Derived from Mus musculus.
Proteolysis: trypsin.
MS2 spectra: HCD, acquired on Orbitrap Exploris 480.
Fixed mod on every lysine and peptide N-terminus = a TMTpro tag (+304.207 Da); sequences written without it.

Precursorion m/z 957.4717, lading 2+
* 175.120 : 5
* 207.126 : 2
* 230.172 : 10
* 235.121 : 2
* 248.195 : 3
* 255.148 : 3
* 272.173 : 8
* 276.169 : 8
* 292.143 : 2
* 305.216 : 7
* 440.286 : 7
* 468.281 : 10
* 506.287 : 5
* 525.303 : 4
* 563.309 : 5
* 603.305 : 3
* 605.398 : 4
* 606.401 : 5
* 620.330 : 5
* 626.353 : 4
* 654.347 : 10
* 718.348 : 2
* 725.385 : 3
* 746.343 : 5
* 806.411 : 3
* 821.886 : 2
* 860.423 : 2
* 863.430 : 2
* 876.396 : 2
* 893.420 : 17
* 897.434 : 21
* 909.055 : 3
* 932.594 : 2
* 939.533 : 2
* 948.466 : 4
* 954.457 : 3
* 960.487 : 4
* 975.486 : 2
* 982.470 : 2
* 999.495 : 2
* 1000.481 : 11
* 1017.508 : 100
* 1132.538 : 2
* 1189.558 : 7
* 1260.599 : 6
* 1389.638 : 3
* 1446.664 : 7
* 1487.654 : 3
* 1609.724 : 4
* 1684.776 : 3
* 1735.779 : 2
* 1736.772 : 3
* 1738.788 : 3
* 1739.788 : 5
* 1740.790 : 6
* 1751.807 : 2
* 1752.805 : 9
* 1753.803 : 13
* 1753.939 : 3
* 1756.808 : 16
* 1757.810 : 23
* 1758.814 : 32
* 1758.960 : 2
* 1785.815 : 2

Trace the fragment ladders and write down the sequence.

The neutral mass calculated from the precursor m/z 957.4717 and charge 2+ is 1912.929 Da.

Take water plus a proton (19.018) as the start and read the y series from the C-terminus:
y1 175.120: +156.102 = R
y2 272.173: +97.053 = P
y4 506.287: +234.114 = possibly A + Y, or F + S, or H + P
y5 563.309: +57.022 = G
y6 620.330: +57.021 = G
y7 806.411: +186.081 = W
y8 863.430: +57.019 = G
y9 960.487: +97.057 = P
y10 1017.508: +57.021 = G
y11 1132.538: +115.030 = D
y12 1189.558: +57.020 = G
y13 1260.599: +71.041 = A
y14 1389.638: +129.039 = E
y15 1446.664: +57.026 = G
From the final y ion to the whole peptide (MH+): 467.27 = Y with the terminal +304.21

b ions in order from the N-terminus, measured from a proton (1.007):
b1 468.281: +467.274 = Y with the terminal +304.21
b2 525.303: +57.022 = G
b3 654.347: +129.044 = E
b4 725.385: +71.038 = A
b6 897.434: +172.049 = possibly D + G
b7 954.457: +57.023 = G

Sequence with mass gaps: YGEAGDGPGWGG[234.114]PR.

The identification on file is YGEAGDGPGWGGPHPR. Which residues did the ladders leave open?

234.114 Da is PH, whose residues add up to 234.112.
Calculated mass 1912.914 Da; observed 1912.929 Da.

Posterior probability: 99%
Assigned peaks: 175.120 is y1; 207.126 is int PH-CO; 235.121 is int PH; 255.148 is y2-NH3; 272.173 is y2; 292.143 is int GPH; 305.216 is cleaved tag; 440.286 is a1; 468.281 is b1; 506.287 is y4; 525.303 is b2; 563.309 is y5; 603.305 is y6-NH3; 620.330 is y6; 626.353 is a3; 654.347 is b3; 725.385 is b4; 806.411 is y7; 821.886 is b14++; 863.430 is y8; 897.434 is b6; 948.466 is prec-H2O++; 954.457 is b7; 960.487 is y9; 1000.481 is y10-NH3; 1017.508 is y10; 1132.538 is y11; 1189.558 is y12; 1260.599 is y13; 1389.638 is y14; 1446.664 is y15